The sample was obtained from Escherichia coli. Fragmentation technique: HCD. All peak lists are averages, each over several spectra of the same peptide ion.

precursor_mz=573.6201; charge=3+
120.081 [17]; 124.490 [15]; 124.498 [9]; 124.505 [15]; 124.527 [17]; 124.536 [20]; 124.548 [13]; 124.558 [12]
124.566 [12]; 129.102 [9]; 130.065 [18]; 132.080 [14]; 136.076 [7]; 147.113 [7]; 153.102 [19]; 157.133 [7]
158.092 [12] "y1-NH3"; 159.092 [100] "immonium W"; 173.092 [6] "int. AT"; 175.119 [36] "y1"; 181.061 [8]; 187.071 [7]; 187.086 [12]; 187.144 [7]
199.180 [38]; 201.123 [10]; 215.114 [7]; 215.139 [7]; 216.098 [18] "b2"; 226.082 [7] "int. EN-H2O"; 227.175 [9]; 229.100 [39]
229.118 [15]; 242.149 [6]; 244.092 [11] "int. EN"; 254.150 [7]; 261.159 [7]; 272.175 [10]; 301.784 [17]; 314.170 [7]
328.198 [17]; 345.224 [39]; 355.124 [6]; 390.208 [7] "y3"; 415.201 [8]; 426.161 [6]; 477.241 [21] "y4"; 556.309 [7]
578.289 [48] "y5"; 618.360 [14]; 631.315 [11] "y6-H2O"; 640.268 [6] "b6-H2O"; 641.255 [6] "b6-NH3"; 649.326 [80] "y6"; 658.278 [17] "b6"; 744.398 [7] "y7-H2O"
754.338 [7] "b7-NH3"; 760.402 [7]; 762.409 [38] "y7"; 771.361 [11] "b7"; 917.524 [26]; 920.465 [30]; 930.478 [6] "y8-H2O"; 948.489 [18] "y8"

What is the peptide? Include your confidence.
SQQENALWLATSQSR
P(correct): 99%
Other possibilities: none

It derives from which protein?
Uncharacterized protein YncE (yncE, P76116), residues 49 to 63.